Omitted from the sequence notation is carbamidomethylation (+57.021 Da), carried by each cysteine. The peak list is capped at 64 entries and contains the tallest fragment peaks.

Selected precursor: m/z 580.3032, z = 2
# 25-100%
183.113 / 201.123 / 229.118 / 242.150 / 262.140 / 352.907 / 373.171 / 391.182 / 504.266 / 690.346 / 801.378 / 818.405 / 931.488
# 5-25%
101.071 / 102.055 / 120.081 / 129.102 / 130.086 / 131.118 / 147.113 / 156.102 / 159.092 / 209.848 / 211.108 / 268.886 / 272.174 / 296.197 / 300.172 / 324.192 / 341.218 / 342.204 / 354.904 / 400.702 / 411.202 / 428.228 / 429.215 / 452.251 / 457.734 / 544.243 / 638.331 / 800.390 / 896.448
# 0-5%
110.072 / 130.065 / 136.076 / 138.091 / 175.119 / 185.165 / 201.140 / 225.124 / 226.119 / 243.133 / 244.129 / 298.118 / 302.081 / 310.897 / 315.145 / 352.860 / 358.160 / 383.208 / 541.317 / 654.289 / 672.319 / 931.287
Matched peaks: 201.123 = a2, 690.346 = y5, 931.488 = y7, 229.118 = b2, 504.266 = y4, 262.140 = y2, 801.378 = y6-NH3, 242.150 = LQ internal, 818.405 = y6, 373.171 = y3-H2O, 391.182 = y3, 324.192 = b3-H2O, 211.108 = b2-H2O, 147.113 = y1, 341.218 = VLQ internal, 452.251 = b4-H2O, 129.102 = y1-H2O, 800.390 = y6-H2O, 428.228 = LQW internal, 101.071 = imm(Q), 638.331 = b5-H2O, 300.172 = WL internal, 400.702 = y6-H2O++, 544.243 = WLED internal, 272.174 = WL-CO internal, 457.734 = y7-NH3++, 429.215 = WLE internal, 159.092 = imm(W), 130.086 = y1-NH3, 411.202 = WLE-H2O internal, 342.204 = b3, 102.055 = a1, 315.145 = QW internal, 358.160 = LED internal, 225.124 = LE-H2O internal, 244.129 = y2-H2O, 243.133 = LE internal, 541.317 = LQWL internal
Possible sequences:
1) EVLQWLEDK: 99%
Modifications: none | Formula: C53H82N12O17 | Intensity explained: 81% | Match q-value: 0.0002

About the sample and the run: Sampled organism(s): Arabidopsis thaliana. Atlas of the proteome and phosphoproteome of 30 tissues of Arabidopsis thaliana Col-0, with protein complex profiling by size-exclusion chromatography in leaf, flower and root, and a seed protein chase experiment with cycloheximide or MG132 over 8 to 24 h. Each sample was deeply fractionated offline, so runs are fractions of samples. Sample details: strain: Columbia-0; genotype: wild type. Digestion was done with trypsin. MS2 spectra: HCD, acquired on Q Exactive HF.